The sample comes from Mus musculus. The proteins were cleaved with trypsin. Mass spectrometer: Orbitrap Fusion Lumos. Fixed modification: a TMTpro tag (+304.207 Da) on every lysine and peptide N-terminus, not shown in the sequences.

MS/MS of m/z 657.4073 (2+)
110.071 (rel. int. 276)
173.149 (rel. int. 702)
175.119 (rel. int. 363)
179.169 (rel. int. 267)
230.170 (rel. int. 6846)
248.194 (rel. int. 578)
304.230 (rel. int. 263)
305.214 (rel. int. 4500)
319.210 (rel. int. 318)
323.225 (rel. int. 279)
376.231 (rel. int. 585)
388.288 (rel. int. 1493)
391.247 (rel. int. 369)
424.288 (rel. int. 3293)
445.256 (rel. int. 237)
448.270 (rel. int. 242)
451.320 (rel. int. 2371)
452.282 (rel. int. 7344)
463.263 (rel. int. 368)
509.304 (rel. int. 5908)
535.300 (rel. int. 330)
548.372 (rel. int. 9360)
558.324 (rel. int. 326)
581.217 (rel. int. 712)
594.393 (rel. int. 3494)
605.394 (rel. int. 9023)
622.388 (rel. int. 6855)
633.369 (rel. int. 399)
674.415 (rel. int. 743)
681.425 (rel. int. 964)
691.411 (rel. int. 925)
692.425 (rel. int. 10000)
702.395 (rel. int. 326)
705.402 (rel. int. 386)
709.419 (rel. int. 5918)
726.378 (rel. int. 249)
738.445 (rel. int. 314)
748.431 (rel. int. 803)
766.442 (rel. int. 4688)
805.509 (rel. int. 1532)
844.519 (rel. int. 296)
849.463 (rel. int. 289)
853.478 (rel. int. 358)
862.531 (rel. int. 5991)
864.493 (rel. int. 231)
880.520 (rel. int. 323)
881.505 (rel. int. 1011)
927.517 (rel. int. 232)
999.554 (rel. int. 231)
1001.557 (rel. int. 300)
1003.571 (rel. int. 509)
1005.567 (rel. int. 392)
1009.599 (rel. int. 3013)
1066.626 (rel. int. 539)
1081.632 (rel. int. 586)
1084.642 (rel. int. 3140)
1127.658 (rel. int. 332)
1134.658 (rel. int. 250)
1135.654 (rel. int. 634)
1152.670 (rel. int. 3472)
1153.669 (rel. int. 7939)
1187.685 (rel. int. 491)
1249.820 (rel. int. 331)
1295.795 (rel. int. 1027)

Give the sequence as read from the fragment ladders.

The precursor appears at m/z 657.4073 with charge 2+; its neutral mass is 1312.800 Da.

y-ion ladder, read starting at the C-terminus, from H2O plus a proton (19.018):
y1 451.320: +432.302 = K(+304.21)
y2 548.372: +97.052 = P
y3 605.394: +57.022 = G
y4 692.425: +87.031 = S
y5 805.509: +113.084 = L/I
y6 862.531: +57.022 = G
MH+ - last y ion: 451.28 = F with the terminal +304.21

b ladder (N-terminus first), start = proton (1.007):
b1 452.282: +451.275 = F with the terminal +304.21
b2 509.304: +57.022 = G
b3 622.388: +113.084 = L/I
b4 709.419: +87.031 = S
b5 766.442: +57.023 = G
Subtract the last b ion from the whole peptide (MH+, less water): 529.35 = a gap that fits K(+304.21) + P (order open)

This spectrum was matched to FGLSGPK, which has a computed mass of 1312.800 Da. Note that the steps do not separate L from I.

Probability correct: 0.99
Ions assigned: [(692.43, "y4"), (548.37, "y2"), (605.39, "y3"), (452.28, "b1"), (622.39, "b3"), (862.53, "y6"), (709.42, "b4"), (509.30, "b2"), (766.44, "b5"), (305.21, "intact tag"), (594.39, "a3"), (424.29, "a1"), (451.32, "y1"), (805.51, "y5"), (681.43, "a4"), (691.41, "b4-H2O"), (748.43, "b5-H2O"), (674.42, "y4-H2O"), (738.45, "a5"), (844.52, "y6-H2O")]